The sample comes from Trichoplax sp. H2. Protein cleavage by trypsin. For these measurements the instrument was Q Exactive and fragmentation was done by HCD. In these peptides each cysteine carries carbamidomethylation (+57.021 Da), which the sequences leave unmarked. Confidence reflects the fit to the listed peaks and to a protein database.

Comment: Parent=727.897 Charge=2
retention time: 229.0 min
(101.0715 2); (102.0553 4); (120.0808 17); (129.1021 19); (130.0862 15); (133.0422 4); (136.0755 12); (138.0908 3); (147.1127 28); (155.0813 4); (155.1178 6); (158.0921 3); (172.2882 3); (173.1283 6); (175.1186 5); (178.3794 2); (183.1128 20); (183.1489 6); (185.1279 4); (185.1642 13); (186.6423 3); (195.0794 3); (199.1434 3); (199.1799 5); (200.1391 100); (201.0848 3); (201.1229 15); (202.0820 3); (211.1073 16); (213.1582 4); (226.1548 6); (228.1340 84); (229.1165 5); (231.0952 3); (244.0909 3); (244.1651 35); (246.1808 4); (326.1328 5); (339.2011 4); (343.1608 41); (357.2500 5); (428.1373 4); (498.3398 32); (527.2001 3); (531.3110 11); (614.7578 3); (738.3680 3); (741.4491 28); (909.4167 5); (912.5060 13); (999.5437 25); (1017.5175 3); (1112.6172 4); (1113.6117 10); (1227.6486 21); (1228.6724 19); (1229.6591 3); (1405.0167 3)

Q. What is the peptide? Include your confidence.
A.
* NLDLSGNPISSLPK - 0.99

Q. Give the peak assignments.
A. [(129.10, "y(1)-H2O"), (130.09, "y(1)-NH3"), (147.11, "y(1)"), (173.13, "internal-LS-CO"), (183.11, "internal-LS-H2O"), (200.14, "a(2)"), (201.12, "internal-LS"), (211.11, "b(2)-NH3"), (226.15, "y(2)-H2O"), (228.13, "b(2)"), (229.12, "internal-LD"), (244.17, "y(2)"), (326.13, "b(3)-NH3"), (343.16, "b(3)"), (357.25, "y(3)"), (531.31, "y(5)"), (741.45, "y(7)"), (912.51, "y(9)"), (999.54, "y(10)"), (1227.65, "y(12)")]

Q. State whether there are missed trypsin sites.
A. Zero missed sites.

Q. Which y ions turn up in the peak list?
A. y1, y2, y3, y5, y7, y9, y10 and y12.

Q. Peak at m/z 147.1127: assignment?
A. The m/z 147.1127 peak is y(1), meaning the last residue (K), charge 1+.